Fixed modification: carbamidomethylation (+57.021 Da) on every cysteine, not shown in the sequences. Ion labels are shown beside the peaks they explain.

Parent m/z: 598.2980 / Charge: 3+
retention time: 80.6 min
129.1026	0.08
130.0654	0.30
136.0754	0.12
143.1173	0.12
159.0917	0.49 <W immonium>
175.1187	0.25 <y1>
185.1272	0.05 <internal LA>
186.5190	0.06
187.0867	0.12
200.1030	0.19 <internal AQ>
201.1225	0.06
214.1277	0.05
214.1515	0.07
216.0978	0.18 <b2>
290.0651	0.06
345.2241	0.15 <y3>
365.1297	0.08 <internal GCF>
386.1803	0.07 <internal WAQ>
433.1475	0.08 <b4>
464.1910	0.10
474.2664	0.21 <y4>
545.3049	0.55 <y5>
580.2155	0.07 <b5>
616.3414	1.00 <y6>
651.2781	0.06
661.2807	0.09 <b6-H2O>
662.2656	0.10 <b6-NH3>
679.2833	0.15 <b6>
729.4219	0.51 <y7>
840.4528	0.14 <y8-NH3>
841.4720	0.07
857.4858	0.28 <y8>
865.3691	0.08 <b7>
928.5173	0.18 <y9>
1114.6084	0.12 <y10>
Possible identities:
  SQGCFVWAQLAAEAVR - 0.99
Modified residues: only the fixed ones
Chemical formula: C79H121N23O23S
Theoretical neutral mass: 1791.8726 Da
Share of listed intensity explained: 80%
Cleavages seen: 12 of 15
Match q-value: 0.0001
From protein: Nephrocystin 3-like N-terminal domain-containing protein (ASPBRDRAFT_162737, A0A1L9U5M6)
Species: Aspergillus brasiliensis
Residues whose order the peaks leave open: S1-Q2, G3-C4, A14-V15

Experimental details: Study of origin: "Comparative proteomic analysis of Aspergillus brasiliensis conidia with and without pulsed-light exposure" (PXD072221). Sample species: Aspergillus brasiliensis CBS 101740. Recorded for this sample: strain: CBS 101740; material: conidia; treatment: pulsed light; dose: 1.24 J/cm2. Cleaved with trypsin. The peptides were measured on Q Exactive HF.